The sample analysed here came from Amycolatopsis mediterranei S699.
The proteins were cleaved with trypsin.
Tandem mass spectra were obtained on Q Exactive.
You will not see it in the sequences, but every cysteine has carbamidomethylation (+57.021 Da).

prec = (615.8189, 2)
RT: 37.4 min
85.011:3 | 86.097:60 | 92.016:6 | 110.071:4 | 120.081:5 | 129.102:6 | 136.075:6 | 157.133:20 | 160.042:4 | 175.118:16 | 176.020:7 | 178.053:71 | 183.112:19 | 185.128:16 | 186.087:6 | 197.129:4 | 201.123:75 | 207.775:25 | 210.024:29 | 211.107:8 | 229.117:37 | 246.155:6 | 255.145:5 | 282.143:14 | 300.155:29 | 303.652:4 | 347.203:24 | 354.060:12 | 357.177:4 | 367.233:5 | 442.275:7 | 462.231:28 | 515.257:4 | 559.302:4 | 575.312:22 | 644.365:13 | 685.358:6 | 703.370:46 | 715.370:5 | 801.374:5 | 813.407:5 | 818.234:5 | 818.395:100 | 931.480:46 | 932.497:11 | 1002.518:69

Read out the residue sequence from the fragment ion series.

Precursor: m/z 615.8189; charge: 2+; neutral mass: 1229.623 Da.

y ladder, starting at 19.018 for water plus a proton, read from the C-terminus:
y1 175.118: +156.100 = R
y2 246.155: +71.037 = A
y3 347.203: +101.048 = T
y4 462.231: +115.028 = D
y5 575.312: +113.081 = L/I
y6 703.370: +128.058 = Q
y7 818.395: +115.025 = D
y8 931.480: +113.085 = L/I
y9 1002.518: +71.038 = A
Intact peptide (MH+) less the final y ion: 228.11 = possibly D + L/I, or E + V, or M + P

The b ladder begins at 1.007 (a proton) and is read from the N-terminus:
b2 229.117: +228.110 = possibly D + L/I, or E + V, or M + P
b3 300.155: +71.038 = A

These steps get as far as [228.110]ALDQLDTAR, leaving the gaps open. Leu and Ile weigh the same, so both are written L.

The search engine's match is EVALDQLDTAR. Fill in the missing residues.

EV weighs 228.111, for the gap of 228.110.
Total: 1229.625 Da calculated, 1229.623 Da from the precursor.

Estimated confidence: 99%
Interpreted peaks:
86.097  imm L/I
157.133  int AL-CO
175.118  y1
185.128  int AL
201.123  a2
211.107  b2-H2O
229.117  b2
246.155  y2
282.143  b3-H2O
300.155  b3
347.203  y3
357.177  int LDQ
462.231  y4
575.312  y5
685.358  y6-H2O
703.370  y6
801.374  y7-NH3
818.395  y7
931.480  y8
1002.518  y9